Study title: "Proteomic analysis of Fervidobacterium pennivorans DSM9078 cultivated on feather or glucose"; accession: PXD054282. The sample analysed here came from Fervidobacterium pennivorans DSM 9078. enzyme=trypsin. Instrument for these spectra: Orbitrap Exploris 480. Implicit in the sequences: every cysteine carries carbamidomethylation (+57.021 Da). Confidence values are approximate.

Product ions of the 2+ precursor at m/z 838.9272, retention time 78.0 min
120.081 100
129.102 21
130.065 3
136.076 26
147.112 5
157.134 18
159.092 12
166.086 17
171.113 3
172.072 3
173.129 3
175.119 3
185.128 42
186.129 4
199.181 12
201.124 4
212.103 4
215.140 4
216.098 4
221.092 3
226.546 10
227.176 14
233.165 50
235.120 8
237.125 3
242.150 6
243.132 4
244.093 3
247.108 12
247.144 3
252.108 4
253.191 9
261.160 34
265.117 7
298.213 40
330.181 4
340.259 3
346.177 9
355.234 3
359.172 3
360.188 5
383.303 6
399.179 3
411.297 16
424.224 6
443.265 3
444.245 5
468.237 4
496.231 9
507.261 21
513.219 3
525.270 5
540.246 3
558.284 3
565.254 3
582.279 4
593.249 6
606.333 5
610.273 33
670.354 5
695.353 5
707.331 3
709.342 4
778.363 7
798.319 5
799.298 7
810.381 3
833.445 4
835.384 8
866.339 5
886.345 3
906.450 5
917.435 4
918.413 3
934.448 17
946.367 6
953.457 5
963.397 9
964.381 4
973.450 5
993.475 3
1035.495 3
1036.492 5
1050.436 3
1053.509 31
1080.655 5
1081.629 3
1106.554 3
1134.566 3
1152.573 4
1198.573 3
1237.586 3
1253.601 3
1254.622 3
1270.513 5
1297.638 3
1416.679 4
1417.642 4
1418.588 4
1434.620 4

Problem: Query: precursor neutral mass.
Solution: The neutral mass is 1675.840 Da, from (m/z − 1.00728) × 2.

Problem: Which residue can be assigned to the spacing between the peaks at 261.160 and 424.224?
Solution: Here the gap is 163.064, a match for tyrosine (Y) with its residue mass of 163.063.

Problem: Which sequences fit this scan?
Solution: FIYTVPNFHNPAGVT
Match confidence: 99%

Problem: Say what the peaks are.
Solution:
* 444.245 = y5
* 558.284 = y6
* 695.353 = y7
* 1053.509 = y10
* 1152.573 = y11
* 1416.679 = y13
* 261.160 = b2
* 424.224 = b3
* 525.270 = b4
* 201.124 = y2-H2O
* 1035.495 = y10-H2O
* 1036.492 = y10-NH3
* 1134.566 = y11-H2O
* 507.261 = b4-H2O
* 606.333 = b5-H2O
* 233.165 = a2
* 359.172 = int(PNF)
* 399.179 = int(NFH)
* 496.231 = int(PNFH)
* 513.219 = int(NFHN)
* 610.273 = int(PNFHN)
* 120.081 = immonium F
* 136.076 = immonium Y